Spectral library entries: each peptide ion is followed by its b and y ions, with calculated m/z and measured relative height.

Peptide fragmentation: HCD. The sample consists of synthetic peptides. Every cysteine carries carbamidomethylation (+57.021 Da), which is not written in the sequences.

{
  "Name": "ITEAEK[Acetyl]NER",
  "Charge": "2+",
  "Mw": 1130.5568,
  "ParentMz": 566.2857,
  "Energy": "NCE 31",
  "MZ": [175.1190, 215.1390, 294.6586, 304.1616, 344.1816, 359.1799, 394.6985, 415.2187, 418.2045, 459.2198, 509.7436, 544.2613, 588.3100, 717.3526, 788.3897, 917.4323, 1018.4800],
  "RelativeIntensity": [12, 29, 2, 6, 4, 2, 7, 4, 25, 2, 8, 2, 34, 40, 82, 100, 53],
  "label": ["y1", "b2", "y4++", "y2", "b3", "y5++", "y6++", "b4", "y3", "y7++", "y8++", "b5", "y4", "y5", "y6", "y7", "y8"]
}

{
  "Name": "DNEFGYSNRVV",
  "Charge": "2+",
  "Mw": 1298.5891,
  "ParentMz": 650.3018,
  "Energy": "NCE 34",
  "MZ": [118.0863, 217.1547, 230.0771, 359.1198, 373.2558, 487.2987, 506.1881, 563.2096, 574.3307, 737.3940, 794.4155, 941.4839, 1070.5265, 1083.4490],
  "RelativeIntensity": [4, 3, 87, 49, 6, 11, 1, 2, 47, 24, 100, 51, 10, 2],
  "label": ["y1", "y2", "b2", "b3", "y3", "y4", "b4", "b5", "y5", "y6", "y7", "y8", "y9", "b9"]
}

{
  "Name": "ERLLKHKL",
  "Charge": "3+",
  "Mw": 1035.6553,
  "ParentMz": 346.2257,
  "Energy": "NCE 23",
  "MZ": [132.1019, 199.1315, 200.1212, 260.1969, 263.1790, 286.1510, 319.7210, 320.7107, 376.2631, 389.2401, 397.2558, 399.2350, 453.2876, 512.3191, 525.3508, 638.4348, 640.4141, 777.4730],
  "RelativeIntensity": [20, 21, 1, 14, 6, 10, 3, 2, 1, 14, 44, 31, 100, 37, 16, 2, 29, 11],
  "label": ["y1", "y3++", "b3++", "y2", "y4++", "b2", "y5++", "b5++", "y6++", "b6++", "y3", "b3", "b7++", "b4", "y4", "y5", "b5", "b6"]
}

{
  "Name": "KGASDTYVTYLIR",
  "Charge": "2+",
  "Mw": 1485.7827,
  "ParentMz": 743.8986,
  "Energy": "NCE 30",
  "MZ": [175.1190, 257.1608, 288.2030, 344.1928, 401.2871, 459.2198, 560.2675, 564.3504, 665.3981, 723.3308, 764.4665, 822.3992, 923.4469, 927.5298, 1028.5775, 1086.5103, 1143.6045, 1199.5942, 1230.6365, 1301.6736, 1312.6783, 1358.6951],
  "RelativeIntensity": [33, 16, 10, 9, 9, 35, 12, 13, 43, 13, 45, 13, 9, 47, 65, 9, 31, 13, 43, 29, 9, 100],
  "label": ["y1", "b3", "y2", "b4", "y3", "b5", "b6", "y4", "y5", "b7", "y6", "b8", "b9", "y7", "y8", "b10", "y9", "b11", "y10", "y11", "b12", "y12"]
}